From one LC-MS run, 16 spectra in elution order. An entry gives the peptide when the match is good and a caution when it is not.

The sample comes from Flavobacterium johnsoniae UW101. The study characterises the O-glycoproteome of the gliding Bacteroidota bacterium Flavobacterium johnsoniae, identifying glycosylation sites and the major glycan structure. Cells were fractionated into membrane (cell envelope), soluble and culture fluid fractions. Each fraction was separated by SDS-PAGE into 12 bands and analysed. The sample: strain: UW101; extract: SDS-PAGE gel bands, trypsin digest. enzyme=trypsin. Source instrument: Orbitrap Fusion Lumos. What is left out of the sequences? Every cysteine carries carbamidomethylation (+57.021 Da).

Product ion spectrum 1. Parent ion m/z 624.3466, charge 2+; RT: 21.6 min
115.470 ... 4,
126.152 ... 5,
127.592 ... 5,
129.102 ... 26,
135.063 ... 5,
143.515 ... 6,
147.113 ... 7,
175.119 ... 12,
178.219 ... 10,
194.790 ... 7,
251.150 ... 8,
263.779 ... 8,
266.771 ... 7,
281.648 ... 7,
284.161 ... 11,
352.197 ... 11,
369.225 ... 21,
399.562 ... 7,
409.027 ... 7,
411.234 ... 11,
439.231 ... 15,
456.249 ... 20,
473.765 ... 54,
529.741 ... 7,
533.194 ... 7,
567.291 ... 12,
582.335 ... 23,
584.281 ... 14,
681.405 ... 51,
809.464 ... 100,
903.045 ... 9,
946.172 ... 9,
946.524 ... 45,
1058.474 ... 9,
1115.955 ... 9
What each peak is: 175.119: y1 | 251.150: int(IH) | 284.161: b3-18 | 352.197: y3-17 | 369.225: y3 | 411.234: a4 | 439.231: b4 | 473.765: y8^2 | 567.291: b5 | 582.335: y5 | 681.405: y6 | 809.464: y7 | 946.524: y8
Call: STIHQVVNPPR 99%
Calculated monoisotopic mass: 1246.6782 Da
Protein match: 2OG-Fe(II) oxygenase (Fjoh_2839, A5FG14)

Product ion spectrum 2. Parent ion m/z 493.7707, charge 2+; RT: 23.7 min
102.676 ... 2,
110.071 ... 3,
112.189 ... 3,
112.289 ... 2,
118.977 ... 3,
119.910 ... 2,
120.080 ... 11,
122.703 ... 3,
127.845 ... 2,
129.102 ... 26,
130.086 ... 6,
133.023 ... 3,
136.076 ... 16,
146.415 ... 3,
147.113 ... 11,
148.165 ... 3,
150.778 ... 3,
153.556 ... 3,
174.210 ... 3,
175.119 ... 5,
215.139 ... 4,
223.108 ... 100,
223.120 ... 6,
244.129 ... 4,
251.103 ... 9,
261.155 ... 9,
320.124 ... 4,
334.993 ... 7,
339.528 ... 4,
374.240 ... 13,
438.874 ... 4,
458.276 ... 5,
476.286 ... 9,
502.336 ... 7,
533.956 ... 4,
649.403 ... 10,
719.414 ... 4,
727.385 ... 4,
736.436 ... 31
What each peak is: 120.080: imm(F) | 129.102: y1-18 | 130.086: y1-17 | 136.076: imm(Y) | 147.113: y1 | 223.108: a2 | 244.129: y2-17 | 251.103: b2 | 261.155: y2 | 320.124: b3-18 | 374.240: y3 | 476.286: int(SFKL) | 502.336: y4 | 649.403: y5 | 719.414: y6-17 | 736.436: y6
Call: SYSFKLNK 99%
Calculated monoisotopic mass: 985.5233 Da
Protein match: Large ribosomal subunit protein uL4 (rplD, A5FMY0)

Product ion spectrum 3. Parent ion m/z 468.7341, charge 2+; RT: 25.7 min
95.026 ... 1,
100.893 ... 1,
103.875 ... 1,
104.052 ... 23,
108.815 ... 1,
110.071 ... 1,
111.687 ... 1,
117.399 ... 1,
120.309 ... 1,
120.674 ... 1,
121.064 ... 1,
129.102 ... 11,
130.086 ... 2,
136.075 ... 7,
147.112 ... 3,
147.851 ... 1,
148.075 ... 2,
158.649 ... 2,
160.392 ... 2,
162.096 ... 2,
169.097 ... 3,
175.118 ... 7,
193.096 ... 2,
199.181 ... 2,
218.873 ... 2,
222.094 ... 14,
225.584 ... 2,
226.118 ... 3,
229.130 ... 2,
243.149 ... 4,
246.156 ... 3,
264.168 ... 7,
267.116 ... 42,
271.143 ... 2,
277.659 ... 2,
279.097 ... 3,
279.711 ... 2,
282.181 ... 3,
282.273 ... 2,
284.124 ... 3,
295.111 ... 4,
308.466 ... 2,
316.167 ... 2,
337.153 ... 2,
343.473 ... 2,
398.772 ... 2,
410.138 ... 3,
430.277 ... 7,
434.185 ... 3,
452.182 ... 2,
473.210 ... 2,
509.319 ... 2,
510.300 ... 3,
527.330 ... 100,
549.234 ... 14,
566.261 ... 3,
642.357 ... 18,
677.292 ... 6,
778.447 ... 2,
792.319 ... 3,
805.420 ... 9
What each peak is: 104.052: imm(M) | 136.075: imm(Y) | 169.097: int(PA) | 175.118: y1 | 229.130: y2-17 | 246.156: y2 | 264.168: y5^2 | 267.116: a2 | 279.097: int(YD) | 282.181: int(PAI) | 284.124: int(DPA) | 295.111: b2 | 410.138: b3 | 430.277: y4 | 510.300: y5-17 | 527.330: y5 | 642.357: y6 | 805.420: y7
Call: MYDPAIAR 99%
Calculated monoisotopic mass: 935.4535 Da
Protein match: DUF6443 domain-containing protein (Fjoh_2668, A5FGI4)

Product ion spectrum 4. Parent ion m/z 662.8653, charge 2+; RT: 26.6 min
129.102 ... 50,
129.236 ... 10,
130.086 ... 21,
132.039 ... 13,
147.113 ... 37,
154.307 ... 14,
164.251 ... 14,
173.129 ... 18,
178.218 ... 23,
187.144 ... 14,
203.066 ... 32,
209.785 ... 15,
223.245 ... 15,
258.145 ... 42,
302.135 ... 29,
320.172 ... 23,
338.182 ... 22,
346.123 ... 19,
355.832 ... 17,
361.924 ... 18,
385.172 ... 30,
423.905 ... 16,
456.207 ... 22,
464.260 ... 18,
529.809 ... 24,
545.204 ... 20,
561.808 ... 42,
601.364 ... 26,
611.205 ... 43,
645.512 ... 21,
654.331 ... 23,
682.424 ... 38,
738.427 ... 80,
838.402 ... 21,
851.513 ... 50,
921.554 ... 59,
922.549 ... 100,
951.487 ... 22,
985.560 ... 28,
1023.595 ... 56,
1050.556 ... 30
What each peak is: 129.102: y1-18 | 130.086: y1-17 | 147.113: y1 | 203.066: b2 | 258.145: y2-17 | 302.135: b3 | 385.172: b4-18 | 456.207: b5-18 | 464.260: int(HNLV) | 601.364: y5 | 738.427: y6 | 838.402: b8 | 851.513: y7 | 922.549: y8 | 951.487: b9 | 1023.595: y9 | 1050.556: b10
Call: SDVTAIHNLVQK 99%
Calculated monoisotopic mass: 1323.7147 Da
Protein match: ATPase associated with various cellular activities, AAA_3 (Fjoh_1950, A5FII6)

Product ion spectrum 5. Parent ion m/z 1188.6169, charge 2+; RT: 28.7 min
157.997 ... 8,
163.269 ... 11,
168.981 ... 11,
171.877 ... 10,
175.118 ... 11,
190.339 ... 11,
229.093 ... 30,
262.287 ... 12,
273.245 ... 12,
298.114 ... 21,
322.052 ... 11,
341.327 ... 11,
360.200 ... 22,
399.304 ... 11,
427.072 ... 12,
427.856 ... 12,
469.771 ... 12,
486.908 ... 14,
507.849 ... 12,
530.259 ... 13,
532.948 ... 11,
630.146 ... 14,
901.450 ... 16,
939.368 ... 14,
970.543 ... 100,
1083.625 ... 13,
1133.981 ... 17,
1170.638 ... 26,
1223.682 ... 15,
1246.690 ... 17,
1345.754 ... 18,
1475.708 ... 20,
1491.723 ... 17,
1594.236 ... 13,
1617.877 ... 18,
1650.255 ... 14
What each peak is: 229.093: b2 | 298.114: b3-18 | 530.259: b5 | 970.543: y8 | 1083.625: y9 | 1246.690: y10 | 1345.754: y11 | 1617.877: y14
Call: NNSITQTGTNVYLPQNSQLRK 90%
Calculated monoisotopic mass: 2375.2193 Da
Protein match: Endonuclease/exonuclease/phosphatase (Fjoh_0074, A5FNW0)

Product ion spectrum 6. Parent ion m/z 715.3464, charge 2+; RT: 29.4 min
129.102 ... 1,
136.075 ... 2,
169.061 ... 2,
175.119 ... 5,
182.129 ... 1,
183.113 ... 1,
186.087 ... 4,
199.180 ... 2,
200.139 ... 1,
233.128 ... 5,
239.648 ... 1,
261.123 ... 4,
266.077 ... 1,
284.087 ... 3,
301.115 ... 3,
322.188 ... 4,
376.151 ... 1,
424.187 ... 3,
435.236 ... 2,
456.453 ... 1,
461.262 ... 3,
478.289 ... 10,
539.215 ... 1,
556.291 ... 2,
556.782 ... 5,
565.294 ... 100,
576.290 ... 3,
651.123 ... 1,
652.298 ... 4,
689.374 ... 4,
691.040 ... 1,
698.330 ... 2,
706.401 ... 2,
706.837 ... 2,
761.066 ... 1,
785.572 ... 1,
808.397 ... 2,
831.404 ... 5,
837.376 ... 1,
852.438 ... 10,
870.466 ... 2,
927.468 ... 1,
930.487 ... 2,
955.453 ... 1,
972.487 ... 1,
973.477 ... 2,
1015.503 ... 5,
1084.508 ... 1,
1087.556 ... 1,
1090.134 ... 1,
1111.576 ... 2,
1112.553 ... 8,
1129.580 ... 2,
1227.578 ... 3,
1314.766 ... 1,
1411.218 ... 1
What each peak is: 136.075: imm(Y) | 169.061: b2-17 | 175.119: y1 | 186.087: b2 | 233.128: int(PY-28) | 261.123: int(PY) | 284.087: b3-17 | 301.115: b3 | 322.188: y2 | 376.151: int(DPY) | 424.187: int(PYY) | 435.236: y6^2 | 461.262: y3-17 | 478.289: y3 | 539.215: int(DPYY) | 556.291: y8-18^2 | 556.782: y8-17^2 | 565.294: y8^2 | 576.290: y4-17 | 652.298: int(PYYID) | 689.374: y5-17 | 706.401: y5 | 706.837: p-17^2 | 808.397: int(PYYIDR) | 837.376: b7 | 852.438: y6-17 | 1015.503: y7-17 | 1111.576: y8-18 | 1112.553: y8-17 | 1129.580: y8 | 1227.578: y9-17
Call: GQDPYYIDRFR 99%
Calculated monoisotopic mass: 1428.6786 Da
Protein match: YD repeat protein (Fjoh_2667, A5FDH9)

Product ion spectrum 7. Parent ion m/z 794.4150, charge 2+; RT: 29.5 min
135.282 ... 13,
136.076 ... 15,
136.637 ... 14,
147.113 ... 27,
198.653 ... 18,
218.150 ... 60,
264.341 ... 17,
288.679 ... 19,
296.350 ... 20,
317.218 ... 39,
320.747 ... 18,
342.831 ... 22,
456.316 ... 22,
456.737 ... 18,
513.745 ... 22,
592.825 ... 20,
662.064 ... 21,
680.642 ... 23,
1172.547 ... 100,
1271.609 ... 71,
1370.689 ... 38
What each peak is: 147.113: y1 | 218.150: y2 | 317.218: y3 | 513.745: b9-17^2 | 1172.547: b10 | 1271.609: b11 | 1370.689: b12
Call: EEVTREDIAEVVAK 90%
Calculated monoisotopic mass: 1586.8152 Da
Protein match: Chaperone protein ClpB (clpB, A5FED1)

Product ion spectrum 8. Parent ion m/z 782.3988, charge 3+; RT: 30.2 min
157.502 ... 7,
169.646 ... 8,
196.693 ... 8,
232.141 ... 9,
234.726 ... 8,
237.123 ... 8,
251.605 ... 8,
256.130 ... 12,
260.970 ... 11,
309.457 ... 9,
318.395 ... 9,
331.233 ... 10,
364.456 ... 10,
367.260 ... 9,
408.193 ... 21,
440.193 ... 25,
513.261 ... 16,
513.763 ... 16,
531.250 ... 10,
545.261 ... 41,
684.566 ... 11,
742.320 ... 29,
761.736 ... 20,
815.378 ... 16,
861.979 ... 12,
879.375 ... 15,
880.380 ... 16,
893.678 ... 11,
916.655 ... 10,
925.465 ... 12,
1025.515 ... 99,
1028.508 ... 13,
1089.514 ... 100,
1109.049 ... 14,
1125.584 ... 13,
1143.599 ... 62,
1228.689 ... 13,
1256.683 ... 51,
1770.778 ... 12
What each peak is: 232.141: y2 | 256.130: int(PGT) | 408.193: y7-64^2 | 440.193: y7^2 | 513.261: y9-64^2 | 513.763: y9-64^2 13C | 531.250: y5-64 | 545.261: y9^2 | 742.320: y6 | 815.378: y7-64 | 879.375: y7 | 880.380: y7 13C | 1025.515: y9-64 | 1089.514: y9 | 1109.049: y21^2 | 1125.584: b12-18 | 1143.599: b12 | 1228.689: a13 | 1256.683: b13
Call: KPGTLVTSNTSGIPIHFM(ox)SEGR 90%
Calculated monoisotopic mass: 2344.1845 Da
Protein match: 3-hydroxyacyl-CoA dehydrogenase, NAD-binding (Fjoh_4753, A5FAL7)

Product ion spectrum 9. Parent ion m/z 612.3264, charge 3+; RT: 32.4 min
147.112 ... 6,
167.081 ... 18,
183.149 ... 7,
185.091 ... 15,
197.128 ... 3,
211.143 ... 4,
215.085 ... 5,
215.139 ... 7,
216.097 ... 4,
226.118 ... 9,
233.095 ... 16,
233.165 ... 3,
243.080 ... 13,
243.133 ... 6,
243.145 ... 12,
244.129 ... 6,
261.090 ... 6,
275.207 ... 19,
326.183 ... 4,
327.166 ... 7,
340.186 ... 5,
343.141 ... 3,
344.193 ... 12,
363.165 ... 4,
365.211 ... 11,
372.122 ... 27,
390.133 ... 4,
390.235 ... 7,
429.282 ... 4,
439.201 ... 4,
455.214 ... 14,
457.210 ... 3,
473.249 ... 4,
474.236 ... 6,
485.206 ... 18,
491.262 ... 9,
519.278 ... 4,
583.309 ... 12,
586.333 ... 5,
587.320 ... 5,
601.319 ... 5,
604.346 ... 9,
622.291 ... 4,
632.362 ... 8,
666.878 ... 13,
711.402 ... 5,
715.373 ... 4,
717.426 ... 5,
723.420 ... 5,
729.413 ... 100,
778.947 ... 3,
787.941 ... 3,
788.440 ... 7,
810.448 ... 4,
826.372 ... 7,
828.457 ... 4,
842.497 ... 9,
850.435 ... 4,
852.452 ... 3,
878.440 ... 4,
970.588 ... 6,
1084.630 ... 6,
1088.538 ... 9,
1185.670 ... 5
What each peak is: 147.112: y1 | 183.149: int(IP-28) | 211.143: int(IP) | 215.139: int(EL-28) | 216.097: int(TN) | 233.095: a2 | 243.080: b2-18 | 243.133: int(EL) | 243.145: int(NK) | 244.129: int(DK) | 261.090: b2 | 275.207: y2 | 326.183: int(TNK-18) | 340.186: int(PLE) | 344.193: int(TNK) | 363.165: int(FTN) | 365.211: y6^2 | 372.122: b3-18 | 390.133: b3 | 390.235: y3 | 455.214: int(PLED) | 485.206: b4-18 | 491.262: int(FTNK) | 519.278: y4 | 583.309: int(PLEDK) | 632.362: y5 | 666.878: y11^2 | 711.402: y6-18 | 723.420: y12^2 | 729.413: y6 | 787.941: y13^2 | 788.440: y13^2 13C | 842.497: y7 | 970.588: y8 | 1084.630: y9 | 1088.538: b9-18 | 1185.670: y10
Call: EMELFTNKIPLEDKK 99%
Calculated monoisotopic mass: 1833.9546 Da
Protein match: Dihydroorotase, multifunctional complex type (Fjoh_0553, A5FMI4)

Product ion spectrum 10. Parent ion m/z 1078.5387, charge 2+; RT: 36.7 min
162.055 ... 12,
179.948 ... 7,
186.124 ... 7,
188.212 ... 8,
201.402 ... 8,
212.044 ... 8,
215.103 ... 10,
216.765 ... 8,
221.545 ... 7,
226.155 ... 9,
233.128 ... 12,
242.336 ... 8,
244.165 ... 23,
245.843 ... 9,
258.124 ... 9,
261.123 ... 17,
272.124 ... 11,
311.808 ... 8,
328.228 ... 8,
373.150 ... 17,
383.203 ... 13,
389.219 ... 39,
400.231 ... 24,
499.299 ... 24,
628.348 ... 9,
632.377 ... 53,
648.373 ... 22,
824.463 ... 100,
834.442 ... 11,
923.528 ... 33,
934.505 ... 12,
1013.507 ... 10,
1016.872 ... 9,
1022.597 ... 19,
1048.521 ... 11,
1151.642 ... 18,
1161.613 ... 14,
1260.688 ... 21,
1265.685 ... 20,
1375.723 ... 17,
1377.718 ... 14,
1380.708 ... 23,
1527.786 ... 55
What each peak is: 186.124: int(GK) | 258.124: b2 | 373.150: b3 | 383.203: y3-17 | 400.231: y3 | 499.299: y4 | 628.348: y5 | 824.463: y7 | 923.528: y8 | 1022.597: y9 | 1151.642: y10 | 1265.685: y11 | 1380.708: y12 | 1527.786: y13
Call: AWDAGKFDNEVVPVEVPQR 99%
Calculated monoisotopic mass: 2155.0698 Da
Protein match: acetyl-CoA C-acetyltransferase (Fjoh_4612, A5FB08)

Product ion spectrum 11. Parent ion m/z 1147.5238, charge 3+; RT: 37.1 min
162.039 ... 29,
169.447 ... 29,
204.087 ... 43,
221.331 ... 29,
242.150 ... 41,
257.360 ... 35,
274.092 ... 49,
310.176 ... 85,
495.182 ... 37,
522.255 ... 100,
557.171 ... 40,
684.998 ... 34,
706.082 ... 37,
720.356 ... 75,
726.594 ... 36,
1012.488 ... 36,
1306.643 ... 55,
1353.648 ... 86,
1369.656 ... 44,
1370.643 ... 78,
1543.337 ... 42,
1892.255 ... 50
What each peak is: 242.150: b2 | 310.176: y2 | 522.255: y4 | 720.356: y6 | 1353.648: y12
Call: IQSGM(ox)ADCIIAGGAESM(ox)SYIPMGGYKPTPDYK 30% or IQSGMADCIIAGGAESM(ox)SYIPM(ox)GGYKPTPDYK 15% or IQSGM(ox)ADCIIAGGAESMSYIPM(ox)GGYKPTPDYK 15% or anything else 40%
The peaks do not settle the modification site.

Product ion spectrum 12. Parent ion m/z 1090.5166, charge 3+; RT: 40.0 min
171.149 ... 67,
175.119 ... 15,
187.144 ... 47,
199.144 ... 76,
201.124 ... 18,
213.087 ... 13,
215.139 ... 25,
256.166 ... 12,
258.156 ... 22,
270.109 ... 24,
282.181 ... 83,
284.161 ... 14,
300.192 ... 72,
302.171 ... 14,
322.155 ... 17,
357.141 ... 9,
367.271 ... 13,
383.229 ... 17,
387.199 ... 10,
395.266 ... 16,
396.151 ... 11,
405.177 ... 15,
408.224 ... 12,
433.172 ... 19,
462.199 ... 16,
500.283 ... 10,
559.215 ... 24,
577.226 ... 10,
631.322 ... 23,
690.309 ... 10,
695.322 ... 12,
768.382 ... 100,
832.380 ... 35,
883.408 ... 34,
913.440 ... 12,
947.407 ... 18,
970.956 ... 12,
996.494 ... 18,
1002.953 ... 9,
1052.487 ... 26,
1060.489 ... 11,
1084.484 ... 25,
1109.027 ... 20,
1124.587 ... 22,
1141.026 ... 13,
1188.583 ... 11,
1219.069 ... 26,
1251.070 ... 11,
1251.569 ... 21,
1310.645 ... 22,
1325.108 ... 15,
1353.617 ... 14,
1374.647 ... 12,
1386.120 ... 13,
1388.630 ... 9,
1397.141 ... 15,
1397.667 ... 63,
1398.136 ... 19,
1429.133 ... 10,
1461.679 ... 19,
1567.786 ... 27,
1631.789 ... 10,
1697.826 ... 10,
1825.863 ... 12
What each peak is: 171.149: a2 | 175.119: y1 | 199.144: b2 | 258.156: y2-64 | 270.109: int(GPD) | 282.181: b3-18 | 284.161: int(TLS-18) | 300.192: b3 | 302.171: int(TLS) | 322.155: y2 | 357.141: int(SGPD) | 387.199: y3-64 | 395.266: b4-18 | 433.172: int(PDGY) | 500.283: y4-64 | 631.322: y5-64 | 695.322: y5 | 768.382: y6-64 | 832.380: y6 | 883.408: y7-64 | 947.407: y7 | 970.956: y17-64^2 | 996.494: y8-64 | 1002.953: y17^2 | 1052.487: y18-64^2 | 1060.489: y8 | 1084.484: y18^2 | 1109.027: y19-64^2 | 1124.587: y9-64 | 1141.026: y19^2 | 1188.583: y9 | 1219.069: y21-64^2 | 1251.070: y21^2 | 1251.569: y21^2 13C | 1310.645: y11-64 | 1374.647: y11 | 1397.141: y25-64^2 | 1429.133: y25^2 | 1461.679: y12 | 1567.786: y14-64 | 1631.789: y14 | 1825.863: y16-64
Call: VVTLSGPDGYIYDEEGISGEKIDHMLEM(ox)R 90% or VVTLSGPDGYIYDEEGISGEKIDHM(ox)LEMR 10%
The peaks do not settle the modification site.
Calculated monoisotopic mass: 3268.5268 Da
Protein match: Glutamate dehydrogenase (Fjoh_0708, A5FM33)

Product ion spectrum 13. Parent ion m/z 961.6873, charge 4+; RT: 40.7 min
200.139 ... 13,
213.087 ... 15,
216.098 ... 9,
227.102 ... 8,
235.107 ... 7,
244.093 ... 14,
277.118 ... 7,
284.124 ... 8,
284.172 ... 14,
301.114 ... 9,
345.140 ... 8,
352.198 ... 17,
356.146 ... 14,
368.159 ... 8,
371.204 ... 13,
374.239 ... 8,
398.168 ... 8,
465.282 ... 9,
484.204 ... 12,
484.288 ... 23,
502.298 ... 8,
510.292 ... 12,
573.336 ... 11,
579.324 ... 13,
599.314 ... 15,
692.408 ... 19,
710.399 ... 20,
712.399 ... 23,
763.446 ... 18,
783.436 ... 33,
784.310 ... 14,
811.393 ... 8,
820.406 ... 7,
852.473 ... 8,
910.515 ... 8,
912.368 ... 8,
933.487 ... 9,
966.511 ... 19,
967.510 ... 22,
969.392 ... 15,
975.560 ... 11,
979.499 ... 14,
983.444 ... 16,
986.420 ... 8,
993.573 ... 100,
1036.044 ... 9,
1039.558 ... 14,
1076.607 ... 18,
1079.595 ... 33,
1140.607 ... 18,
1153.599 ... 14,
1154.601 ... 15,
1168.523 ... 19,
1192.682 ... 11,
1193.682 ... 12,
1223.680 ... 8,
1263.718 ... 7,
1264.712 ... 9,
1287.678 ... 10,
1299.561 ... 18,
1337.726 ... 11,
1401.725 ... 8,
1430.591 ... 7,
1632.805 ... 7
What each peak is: 200.139: b2 | 244.093: int(AGD) | 284.172: y2 | 301.114: int(GDQ) | 345.140: int(TNE) | 356.146: int(PEE) | 368.159: int(FGY) | 371.204: y3 | 484.204: int(PEEQ) | 484.288: y4 | 510.292: int(PLALD) | 599.314: y5 | 712.399: y6 | 783.436: y7 | 811.393: b8 | 975.560: y9-18 | 983.444: b10 | 993.573: y9 | 1076.607: y10-64 | 1140.607: y10 | 1168.523: b12 | 1223.680: y11-64 | 1287.678: y11 | 1299.561: b13 | 1337.726: y12-64 | 1401.725: y12
Call: AKPEEQGAGDQGMMFGYATNETENFM(ox)PLALDLSHK 90%
Calculated monoisotopic mass: 3842.7226 Da
Protein match: S-adenosylmethionine synthase (metK, A5FJU1)
Probably mixed in: LTHINIAFENPDANGYLSFNSGSNAIINAAHAQNIK (4+, m/z 960.73): 352.198: b3 | 374.239: y3 | 465.282: b4 | 502.298: y4 | 573.336: y5 | 579.324: b5 | 692.408: b6 | 710.399: y6 | 763.446: b7 | 852.473: y8 | 910.515: b8 | 966.511: y9 | 1039.558: b9 | 1079.595: y10 | 1153.599: b10 | 1192.682: y11 | 1263.718: y12

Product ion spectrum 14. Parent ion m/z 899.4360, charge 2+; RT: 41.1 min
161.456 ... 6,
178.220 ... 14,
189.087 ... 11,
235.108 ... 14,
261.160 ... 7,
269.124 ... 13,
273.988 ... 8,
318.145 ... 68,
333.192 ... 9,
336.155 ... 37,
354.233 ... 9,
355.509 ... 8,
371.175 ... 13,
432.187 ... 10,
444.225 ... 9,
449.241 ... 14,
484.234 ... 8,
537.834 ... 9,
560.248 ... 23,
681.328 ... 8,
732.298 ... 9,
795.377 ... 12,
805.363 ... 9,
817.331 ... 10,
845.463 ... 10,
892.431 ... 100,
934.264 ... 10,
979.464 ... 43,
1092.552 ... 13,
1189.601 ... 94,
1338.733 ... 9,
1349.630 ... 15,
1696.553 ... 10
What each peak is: 189.087: b2 | 235.108: int(SF) | 261.160: int(FL) | 269.124: int(PGN) | 318.145: b3-18 | 333.192: y2 | 336.155: b3 | 371.175: int(LCP) | 432.187: int(PGNY) | 444.225: y3-17 | 449.241: b4 | 560.248: int(PGNYQ) | 795.377: y6 | 892.431: y7 | 979.464: y8 | 1092.552: y9 | 1189.601: y10 | 1349.630: y11
Call: TSFLCPLSPGNYQWK 99%
Calculated monoisotopic mass: 1796.8556 Da
Protein match: Fibronectin, type III domain protein (Fjoh_0621, A5FMB7)

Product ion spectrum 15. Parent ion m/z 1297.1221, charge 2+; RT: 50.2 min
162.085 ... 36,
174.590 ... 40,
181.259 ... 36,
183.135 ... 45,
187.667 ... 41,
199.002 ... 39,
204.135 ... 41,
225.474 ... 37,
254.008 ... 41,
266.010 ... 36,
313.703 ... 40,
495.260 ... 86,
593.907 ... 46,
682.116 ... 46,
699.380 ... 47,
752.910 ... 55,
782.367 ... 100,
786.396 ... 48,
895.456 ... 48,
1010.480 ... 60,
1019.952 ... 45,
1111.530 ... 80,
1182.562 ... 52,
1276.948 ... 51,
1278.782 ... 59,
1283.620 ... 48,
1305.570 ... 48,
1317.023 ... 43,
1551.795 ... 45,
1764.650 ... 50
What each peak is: 204.135: y2 | 495.260: y4 | 782.367: y7 | 895.456: y8 | 1010.480: y9 | 1111.530: y10 | 1182.562: y11 | 1283.620: y12
Call: LTGGSFTVDMTSLTATDLTGEYQGK 90%
Calculated monoisotopic mass: 2592.2265 Da
Protein match: Lipid/polyisoprenoid-binding YceI-like domain-containing protein (Fjoh_4888, A5FA81)

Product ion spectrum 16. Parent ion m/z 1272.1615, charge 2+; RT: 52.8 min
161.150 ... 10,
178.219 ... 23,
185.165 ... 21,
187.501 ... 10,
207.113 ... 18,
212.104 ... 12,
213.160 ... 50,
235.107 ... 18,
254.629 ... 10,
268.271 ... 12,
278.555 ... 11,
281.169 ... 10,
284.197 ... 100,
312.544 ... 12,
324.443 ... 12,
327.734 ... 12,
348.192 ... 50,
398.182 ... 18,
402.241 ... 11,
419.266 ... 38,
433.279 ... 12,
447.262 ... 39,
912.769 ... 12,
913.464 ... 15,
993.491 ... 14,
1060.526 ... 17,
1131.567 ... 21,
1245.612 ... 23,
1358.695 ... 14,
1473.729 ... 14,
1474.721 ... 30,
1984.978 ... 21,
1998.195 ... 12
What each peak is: 185.165: a2 | 207.113: int(AY-28) | 212.104: int(PN) | 213.160: b2 | 235.107: int(AY) | 284.197: b3 | 348.192: int(IAY) | 398.182: int(PNW) | 419.266: a4 | 447.262: b4 | 913.464: y8 | 1060.526: y9 | 1131.567: y10 | 1245.612: y11 | 1358.695: y12 | 1473.729: y13
Call: VIAYIPNWIDLNAFSSTIQYSK 90%
Calculated monoisotopic mass: 2542.3108 Da
Protein match: chitinase (Fjoh_4175, A5FC89)